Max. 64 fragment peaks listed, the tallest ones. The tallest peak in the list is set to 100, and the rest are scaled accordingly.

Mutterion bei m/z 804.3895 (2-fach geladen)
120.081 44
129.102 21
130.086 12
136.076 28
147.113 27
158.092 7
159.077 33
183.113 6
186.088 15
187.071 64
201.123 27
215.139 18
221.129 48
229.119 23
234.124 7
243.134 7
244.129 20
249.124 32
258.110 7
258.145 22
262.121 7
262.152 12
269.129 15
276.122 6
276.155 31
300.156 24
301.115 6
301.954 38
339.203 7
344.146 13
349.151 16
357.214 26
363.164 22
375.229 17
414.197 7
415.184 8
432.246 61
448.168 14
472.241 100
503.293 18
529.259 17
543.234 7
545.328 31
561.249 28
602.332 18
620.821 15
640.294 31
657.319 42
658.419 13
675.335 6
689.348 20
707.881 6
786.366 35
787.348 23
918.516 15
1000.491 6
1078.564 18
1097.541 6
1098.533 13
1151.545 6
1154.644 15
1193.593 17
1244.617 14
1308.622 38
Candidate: DALDDC(+57.02)LM(+15.99)ILGVEK (very strong)
Formula: C67H114N16O25S2; Theoretical neutral mass: 1606.7582 Da; Precursor mass error: +3.9 ppm; Intensity explained: 36%; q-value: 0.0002; Order not shown by the fragments: D1-A2, C6-M8
Annotated peaks: 129.10 is y1-H2O, 130.09 is y1-NH3, 147.11 is y1, 159.08 is a2, 187.07 is b2, 258.15 is y2-H2O, 276.16 is y2, 300.16 is b3, 344.15 is LDD internal, 357.21 is y3-H2O, 375.23 is y3, 415.18 is b4, 432.25 is y4, 545.33 is y5, 658.42 is y6, 1078.56 is y9, 1193.59 is y10, 1244.62 is y11-CH4SO, 1308.62 is y11

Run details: Sample from Arabidopsis thaliana. Sample details: strain: Columbia-0; genotype: wild type. Protein cleavage by trypsin. Mass spectrometer: Q Exactive HF. Fragmentation method: HCD.